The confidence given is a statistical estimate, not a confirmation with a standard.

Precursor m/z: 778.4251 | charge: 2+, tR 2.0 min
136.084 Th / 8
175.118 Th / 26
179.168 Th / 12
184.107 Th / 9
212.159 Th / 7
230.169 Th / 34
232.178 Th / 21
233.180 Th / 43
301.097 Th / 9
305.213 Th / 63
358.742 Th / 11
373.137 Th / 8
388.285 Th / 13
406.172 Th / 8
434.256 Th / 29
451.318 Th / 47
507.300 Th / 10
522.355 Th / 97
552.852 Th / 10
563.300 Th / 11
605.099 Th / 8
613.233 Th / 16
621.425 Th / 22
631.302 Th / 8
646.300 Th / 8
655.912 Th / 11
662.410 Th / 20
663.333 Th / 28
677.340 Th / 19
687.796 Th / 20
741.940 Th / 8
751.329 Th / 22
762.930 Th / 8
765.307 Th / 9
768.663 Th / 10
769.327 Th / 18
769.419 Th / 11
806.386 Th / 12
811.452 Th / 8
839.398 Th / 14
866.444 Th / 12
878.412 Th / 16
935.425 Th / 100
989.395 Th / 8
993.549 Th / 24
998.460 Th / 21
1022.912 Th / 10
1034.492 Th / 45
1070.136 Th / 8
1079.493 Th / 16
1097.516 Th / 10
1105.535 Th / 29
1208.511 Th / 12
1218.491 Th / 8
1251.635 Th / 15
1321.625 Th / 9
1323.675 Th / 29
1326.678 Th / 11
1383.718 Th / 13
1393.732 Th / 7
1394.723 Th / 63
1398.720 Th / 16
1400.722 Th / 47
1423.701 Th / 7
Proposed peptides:
#1 (tmtpro)-EEGGEEVAK(tmtpro) (firm, 99%)
PTMs: a TMTpro tag on the N-terminus and a TMTpro tag on K9; Molecular formula: C54[13C]14H112N12[15N]4O24; Monoisotopic mass: 1554.8386 Da; Intensity explained: 40%; Bonds covered: 7 of 8; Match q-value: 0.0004; Organism: Homo sapiens; Measured neutral mass: 1554.836 Da
What each peak is: y1 451.32, y2 522.36, y3 621.43, y7 993.55, b1 434.26, b2 563.30, b4 677.34, b5 806.39, b6 935.43, b7 1034.49, b8 1105.54, p-H2O 2+ 769.42, EGGE internal 373.14, tag ion 305.21

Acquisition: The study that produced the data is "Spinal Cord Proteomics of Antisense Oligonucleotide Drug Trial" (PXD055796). The origin of the sample is Homo sapiens. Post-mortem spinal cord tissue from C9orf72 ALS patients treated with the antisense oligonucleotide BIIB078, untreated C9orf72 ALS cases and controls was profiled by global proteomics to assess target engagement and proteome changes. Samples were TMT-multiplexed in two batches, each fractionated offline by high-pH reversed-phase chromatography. Sample conditions: run type: fraction series; material: spinal cord tissue; extract: high-pH reversed-phase peptide fraction; fraction: 23. Proteolysis was carried out with trypsin. Mass spectrometer: Orbitrap Astral. Fragmentation method: HCD.